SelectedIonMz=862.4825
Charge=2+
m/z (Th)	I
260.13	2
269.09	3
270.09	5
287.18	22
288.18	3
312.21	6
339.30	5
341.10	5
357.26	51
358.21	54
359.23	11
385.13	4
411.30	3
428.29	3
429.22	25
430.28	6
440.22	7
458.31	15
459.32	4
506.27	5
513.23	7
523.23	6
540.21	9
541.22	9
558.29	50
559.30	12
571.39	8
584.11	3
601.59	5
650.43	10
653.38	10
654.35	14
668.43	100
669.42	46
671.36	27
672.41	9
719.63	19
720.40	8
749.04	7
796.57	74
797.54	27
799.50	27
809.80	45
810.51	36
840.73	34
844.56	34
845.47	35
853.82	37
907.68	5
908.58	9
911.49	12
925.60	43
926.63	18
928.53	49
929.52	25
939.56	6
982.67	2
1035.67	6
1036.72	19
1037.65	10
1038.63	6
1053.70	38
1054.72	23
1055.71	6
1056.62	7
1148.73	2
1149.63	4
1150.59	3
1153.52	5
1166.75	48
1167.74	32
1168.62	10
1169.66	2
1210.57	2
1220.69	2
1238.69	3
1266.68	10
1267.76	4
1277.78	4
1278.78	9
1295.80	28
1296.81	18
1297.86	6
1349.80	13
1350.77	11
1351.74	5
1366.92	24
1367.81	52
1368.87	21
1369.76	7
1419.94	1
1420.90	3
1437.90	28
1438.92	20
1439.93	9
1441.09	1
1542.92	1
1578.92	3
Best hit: (cam)-TQAAELQEKPLTPLK - weak
Fragment assignments: y2 (260.13), y3 (357.26), y4 (458.31), y5 (571.39), y6 (668.43), y7 (796.57), y8 (925.60), y9 (1053.70), y10 (1166.75), y10^2+ (584.11), y11 (1295.80), y12 (1366.92), y13 (1437.90), y13^2+ (719.63), b2 (287.18), b3 (358.21), b4 (429.22), b5 (558.29), b6 (671.36), b7 (799.50), b8 (928.53), b9 (1056.62), b10 (1153.52), b11 (1266.68), b12 (1367.81), y3-18 (339.30), y6-18 (650.43), y8-18 (907.68), y8-17 (908.58), y9-18 (1035.67), y9-17 (1036.72), y10-18 (1148.73), y10-17 (1149.63), y11-18 (1277.78), y11-17 (1278.78), y13-18 (1419.94), y13-17 (1420.90), b2-18 (269.09), b2-17 (270.09), b3-17 (341.10), b4-18 (411.30), b5-18 (540.21), b6-18 (653.38), b6-17 (654.35), b8-17 (911.49), a11 (1238.69), y12-17 or b12-18 (1349.80), parent-18^2+ (853.82), b3 13C (359.23), b4 13C (430.28), y4 13C (459.32), b5 13C (559.30), y6 13C (669.42), b6 13C (672.41), y7 13C (797.54), y8 13C (926.63), b8 13C (929.52), y9-17 13C (1037.65), y9 13C (1054.72), y10-17 13C (1150.59), y10 13C (1167.74), b11 13C (1267.76), y11 13C (1296.81), b12 13C (1368.87), y13 13C (1438.92)

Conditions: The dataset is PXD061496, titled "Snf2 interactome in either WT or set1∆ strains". Taxon: Saccharomyces cerevisiae. Sample conditions: material: Snf2-GFP affinity purification; extract: GFP nanobody pull-down, in-gel trypsin digest. The protein sample was treated with trypsin for digestion. The data come from Orbitrap Fusion. The fragment scans are low resolution (about ±0.5 m/z).